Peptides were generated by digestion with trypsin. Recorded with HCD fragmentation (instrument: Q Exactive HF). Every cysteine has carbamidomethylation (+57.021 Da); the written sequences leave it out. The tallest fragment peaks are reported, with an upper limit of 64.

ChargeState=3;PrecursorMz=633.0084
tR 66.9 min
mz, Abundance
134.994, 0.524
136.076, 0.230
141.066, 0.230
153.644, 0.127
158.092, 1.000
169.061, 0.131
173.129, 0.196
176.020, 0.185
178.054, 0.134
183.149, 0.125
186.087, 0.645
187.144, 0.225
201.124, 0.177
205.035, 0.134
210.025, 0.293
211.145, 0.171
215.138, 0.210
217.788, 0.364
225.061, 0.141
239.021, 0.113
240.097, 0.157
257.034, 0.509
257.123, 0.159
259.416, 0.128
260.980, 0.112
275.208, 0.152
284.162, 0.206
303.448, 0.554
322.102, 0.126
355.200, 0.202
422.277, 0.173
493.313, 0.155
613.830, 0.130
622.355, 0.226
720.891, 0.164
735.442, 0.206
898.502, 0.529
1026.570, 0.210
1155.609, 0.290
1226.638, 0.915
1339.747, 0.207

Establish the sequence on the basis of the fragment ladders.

The precursor at m/z 633.0084 with charge 3+ has a neutral mass of 1896.003 Da.

y ions in order from the C-terminus, measured from water plus a proton (19.018):
y2 275.208: +256.190 = perhaps K + K
y3 422.277: +147.069 = F
y4 493.313: +71.036 = A
y5 622.355: +129.042 = E
y6 735.442: +113.087 = L/I
y7 898.502: +163.060 = Y
y8 1026.570: +128.068 = Q
y9 1155.609: +129.039 = E
y10 1226.638: +71.029 = A
MH+ - last y ion: 670.37 = a gap, not read here

With a proton (1.007) as the starting point, the b ladder from the N-terminus reads:
b2 186.087: +185.080 = possibly A + N, or G + Q
b3 257.123: +71.036 = A

Between the cleavages of b 257.123 and y 1226.638, by the precursor mass: 414.26 = a gap, not read here

Together the steps give <gap 185.080>A<gap 414.26>AEQYLEAF<gap 256.190>, with each open stretch written as its mass. L is written for L/I.

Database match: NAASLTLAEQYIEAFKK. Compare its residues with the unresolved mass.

Gap 185.080 -> NA (185.080)
Gap 414.26 -> SLTL (414.248)
Gap 256.190 -> KK (256.190)
Calculated mass 1895.999 Da; observed 1896.003 Da.

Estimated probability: 99%
Matched peaks:
| m/z | ion |
|---|---|
| 136.076 | Imm-Y |
| 158.092 | a2 |
| 169.061 | b2-NH3 |
| 173.129 | internal-SL-CO |
| 186.087 | b2 |
| 187.144 | internal-LT-CO |
| 201.124 | internal-SL |
| 215.138 | internal-LT |
| 240.097 | b3-NH3 |
| 257.123 | b3 |
| 275.208 | y2 |
| 422.277 | y3 |
| 493.313 | y4 |
| 613.830 | y10++ |
| 622.355 | y5 |
| 720.891 | y12++ |
| 735.442 | y6 |
| 898.502 | y7 |
| 1026.570 | y8 |
| 1155.609 | y9 |
| 1226.638 | y10 |
| 1339.747 | y11 |